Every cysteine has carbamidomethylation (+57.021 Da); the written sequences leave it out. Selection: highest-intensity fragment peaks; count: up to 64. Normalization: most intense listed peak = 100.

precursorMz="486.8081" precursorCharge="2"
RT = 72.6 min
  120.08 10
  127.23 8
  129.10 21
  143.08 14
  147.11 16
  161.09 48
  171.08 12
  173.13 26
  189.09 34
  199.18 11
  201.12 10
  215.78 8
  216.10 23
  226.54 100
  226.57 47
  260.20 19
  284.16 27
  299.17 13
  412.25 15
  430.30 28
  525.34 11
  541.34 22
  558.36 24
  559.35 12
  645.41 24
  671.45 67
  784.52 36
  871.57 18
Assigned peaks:
* 147.11 = y_1 +K
* 260.20 = y_2 +L
* 430.30 = y_4 +GL
* 558.36 = y_5 +Q
* 671.45 = y_6 +L
* 784.52 = y_7 +L
* 871.57 = y_8 +S
* 189.09 = b_2 +TS
* 129.10 = y_1-H2O
* 541.34 = y_5-NH3
* 171.08 = b_2-H2O
* 284.16 = b_3-H2O
* 161.09 = a_2
* 173.13 = internal SL-CO
* 201.12 = internal SL
* 299.17 = internal LQG
* 412.25 = internal LLQG
Best hit: TSLLQGLLK, secure, 99%
Chemical formula: C44H81N11O13; Precursor mass error: +0.1 ppm; Share of listed intensity explained: 62%; Bond coverage: 7 of 8; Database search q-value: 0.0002; Observed mass: 971.602 Da; Order taken from the database: G6-L7

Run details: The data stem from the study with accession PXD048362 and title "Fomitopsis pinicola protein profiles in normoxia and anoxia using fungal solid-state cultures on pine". Sample organism: Fomitopsis pinicola. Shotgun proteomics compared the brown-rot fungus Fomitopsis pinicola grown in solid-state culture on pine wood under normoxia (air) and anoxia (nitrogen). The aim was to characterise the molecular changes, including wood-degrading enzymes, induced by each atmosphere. Enzymatic digestion was performed using trypsin. Mass spectrometer: Orbitrap Exploris 480.